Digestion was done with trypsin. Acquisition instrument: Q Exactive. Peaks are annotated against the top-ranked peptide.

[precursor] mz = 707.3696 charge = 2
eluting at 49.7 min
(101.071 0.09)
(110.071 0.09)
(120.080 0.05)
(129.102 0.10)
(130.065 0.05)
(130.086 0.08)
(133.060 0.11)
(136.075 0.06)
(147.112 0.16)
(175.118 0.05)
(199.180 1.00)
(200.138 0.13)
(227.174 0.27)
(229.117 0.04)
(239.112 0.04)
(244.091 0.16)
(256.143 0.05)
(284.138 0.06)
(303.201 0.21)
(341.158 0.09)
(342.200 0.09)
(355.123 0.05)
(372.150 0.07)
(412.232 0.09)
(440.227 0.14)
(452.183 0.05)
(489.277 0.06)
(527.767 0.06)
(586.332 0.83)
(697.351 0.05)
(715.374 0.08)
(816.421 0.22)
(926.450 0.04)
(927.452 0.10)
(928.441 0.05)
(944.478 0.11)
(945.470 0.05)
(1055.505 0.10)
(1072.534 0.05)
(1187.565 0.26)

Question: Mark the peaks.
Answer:
147.112,y1
303.201,y3
489.277,y4
586.332,y5
715.374,y6
816.421,y7
944.478,y8
1072.534,y9
1187.565,y10
227.174,b2
342.200,b3
129.102,y1-H2O
130.086,y1-NH3
927.452,y8-NH3
1055.505,y9-NH3
527.767,y9-H2O(2+)
199.180,a2
229.117,int ID
244.091,int DQ
256.143,int PW-CO
284.138,int PW
341.158,int PWG
372.150,int DQQ
440.227,int PWGV
101.071,Q immonium

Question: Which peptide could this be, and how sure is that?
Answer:
1. IIDQQTEPWGVK: confident

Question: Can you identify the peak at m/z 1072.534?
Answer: The peak at m/z 1072.534 is y9: the last 9 residues (QQTEPWGVK), charge 1+.